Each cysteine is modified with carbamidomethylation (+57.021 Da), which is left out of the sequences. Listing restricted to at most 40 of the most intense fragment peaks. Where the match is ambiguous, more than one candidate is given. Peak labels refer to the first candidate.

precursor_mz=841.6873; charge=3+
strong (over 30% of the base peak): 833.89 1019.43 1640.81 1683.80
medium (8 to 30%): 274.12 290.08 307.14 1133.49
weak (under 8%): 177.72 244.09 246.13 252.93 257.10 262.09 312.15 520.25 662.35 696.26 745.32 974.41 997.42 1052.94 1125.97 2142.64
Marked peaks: 307.14: y2, 520.25: y5, 1019.43: y9, 1133.49: y10, 274.12: b2, 745.32: b6, 246.13: a2
Best match: ICEQDVNECNKNPCQNGGVCK
Certainty: highly likely
Error: -0.2 ppm
Backbone bonds with an ion: 6 of 20
Measured neutral mass: 2522.040 Da

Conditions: Sample: Nematostella vectensis. Digestion was done with trypsin. For these measurements the instrument was Q Exactive. Processing: isotope clusters collapsed and converted to charge 1; other peaks left as measured.